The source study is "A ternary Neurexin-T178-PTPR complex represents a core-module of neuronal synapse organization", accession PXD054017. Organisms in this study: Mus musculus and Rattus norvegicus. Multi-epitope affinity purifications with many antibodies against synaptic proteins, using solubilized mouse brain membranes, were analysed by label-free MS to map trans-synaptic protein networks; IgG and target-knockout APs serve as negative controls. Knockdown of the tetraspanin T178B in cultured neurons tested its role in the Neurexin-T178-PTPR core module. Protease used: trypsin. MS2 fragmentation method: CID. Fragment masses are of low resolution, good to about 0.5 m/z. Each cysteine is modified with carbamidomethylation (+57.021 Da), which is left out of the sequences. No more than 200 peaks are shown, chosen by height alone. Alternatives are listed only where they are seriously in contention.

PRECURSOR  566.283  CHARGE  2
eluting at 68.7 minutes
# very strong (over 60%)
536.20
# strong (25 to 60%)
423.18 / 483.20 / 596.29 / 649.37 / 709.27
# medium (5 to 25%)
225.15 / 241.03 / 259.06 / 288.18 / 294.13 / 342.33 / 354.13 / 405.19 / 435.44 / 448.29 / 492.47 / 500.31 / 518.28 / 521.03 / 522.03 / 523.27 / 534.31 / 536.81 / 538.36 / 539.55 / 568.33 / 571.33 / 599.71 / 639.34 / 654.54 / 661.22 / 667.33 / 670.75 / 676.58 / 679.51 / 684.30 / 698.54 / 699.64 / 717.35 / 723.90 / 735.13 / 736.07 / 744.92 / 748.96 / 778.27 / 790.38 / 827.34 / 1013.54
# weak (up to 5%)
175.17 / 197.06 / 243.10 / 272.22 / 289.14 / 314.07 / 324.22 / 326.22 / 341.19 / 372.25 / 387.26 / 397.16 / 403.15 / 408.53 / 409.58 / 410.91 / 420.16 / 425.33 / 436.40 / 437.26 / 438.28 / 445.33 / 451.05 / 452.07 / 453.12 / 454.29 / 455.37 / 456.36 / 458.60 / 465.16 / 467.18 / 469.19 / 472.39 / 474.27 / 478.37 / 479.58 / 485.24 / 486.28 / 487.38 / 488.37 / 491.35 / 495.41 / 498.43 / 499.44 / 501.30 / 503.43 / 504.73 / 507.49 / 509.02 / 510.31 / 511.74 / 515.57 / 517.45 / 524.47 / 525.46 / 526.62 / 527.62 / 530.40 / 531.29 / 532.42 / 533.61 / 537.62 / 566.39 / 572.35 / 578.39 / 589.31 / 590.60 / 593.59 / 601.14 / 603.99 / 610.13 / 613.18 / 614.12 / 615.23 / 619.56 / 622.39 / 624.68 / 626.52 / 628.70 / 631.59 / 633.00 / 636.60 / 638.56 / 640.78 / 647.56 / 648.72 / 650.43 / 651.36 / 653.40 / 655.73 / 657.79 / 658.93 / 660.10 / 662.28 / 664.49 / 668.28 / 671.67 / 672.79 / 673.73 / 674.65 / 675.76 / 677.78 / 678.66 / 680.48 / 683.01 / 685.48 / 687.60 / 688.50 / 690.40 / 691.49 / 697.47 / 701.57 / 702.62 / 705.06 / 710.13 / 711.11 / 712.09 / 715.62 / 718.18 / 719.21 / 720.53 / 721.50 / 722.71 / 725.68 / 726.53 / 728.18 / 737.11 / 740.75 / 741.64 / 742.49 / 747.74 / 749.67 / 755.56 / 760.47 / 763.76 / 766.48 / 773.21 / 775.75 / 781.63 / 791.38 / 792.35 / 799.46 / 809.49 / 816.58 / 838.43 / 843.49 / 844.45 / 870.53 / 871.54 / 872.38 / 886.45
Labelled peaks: 197.06: a2, 225.15: b2, 294.13: y2, 354.13: b3, 405.19: y3-H2O, 423.18: y3, 483.20: b4, 518.28: y4-H2O, 536.20: y4, 596.29: b5, 649.37: y5, 650.43: y5 iso1, 709.27: b6, 710.13: b6 iso1, 778.27: y6, 838.43: b7
Candidate peptides: {"[Gln->pyro-Glu]-QLEEILEM[Oxidation]K": "99%"}
Molecular formula: C49H82N10O18S
Monoisotopic mass: 1130.5529 Da
Explained intensity: 32%
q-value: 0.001
Order taken from the database: Q1-L2, M8-K9